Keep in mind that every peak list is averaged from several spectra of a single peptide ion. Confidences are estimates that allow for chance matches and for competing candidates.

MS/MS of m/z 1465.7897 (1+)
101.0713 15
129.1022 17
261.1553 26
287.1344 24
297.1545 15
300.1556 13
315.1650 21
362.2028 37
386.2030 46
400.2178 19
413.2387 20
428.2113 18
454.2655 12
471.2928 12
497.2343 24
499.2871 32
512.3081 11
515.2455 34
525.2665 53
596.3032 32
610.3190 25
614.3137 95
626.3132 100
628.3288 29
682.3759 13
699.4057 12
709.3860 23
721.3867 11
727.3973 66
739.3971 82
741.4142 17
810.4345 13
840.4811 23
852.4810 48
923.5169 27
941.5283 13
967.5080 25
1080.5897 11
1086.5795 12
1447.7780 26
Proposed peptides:
1) VSQALDILTYTNK, almost certain, 99%
Mods: none
Monoisotopic mass: 1464.7824 Da
Intensity explained: 83%
Cleavages seen: 9 of 12
Protein: Large ribosomal subunit protein uL22 (rplV, P61175)
Residues: 29-41
Organism: Escherichia coli
Fragment matches:
101.0713 15 Q immonium
129.1022 17 y1-H2O
261.1553 26 y2
287.1344 24 int. SQA
297.1545 15 ?
300.1556 13 int. ALD
315.1650 21 b3
362.2028 37 y3
386.2030 46 b4
400.2178 19 int. SQAL
413.2387 20 int. ALDI
428.2113 18 int. QALD
454.2655 12 ?
471.2928 12 a5
497.2343 24 ?
499.2871 32 b5
512.3081 11 ?
515.2455 34 ?
525.2665 53 y4
596.3032 32 b6-H2O
610.3190 25 ?
614.3137 95 b6
626.3132 100 y5
628.3288 29 ?
682.3759 13 ?
699.4057 12 a7
709.3860 23 b7-H2O
721.3867 11 y6-H2O
727.3973 66 b7
739.3971 82 y6
741.4142 17 ?
810.4345 13 ?
840.4811 23 b8
852.4810 48 y7
923.5169 27 b9-H2O
941.5283 13 b9
967.5080 25 y8
1080.5897 11 y9
1086.5795 12 b10-H2O
1447.7780 26 precursor-H2O

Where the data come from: Sample from Escherichia coli. Fragmentation mode: HCD.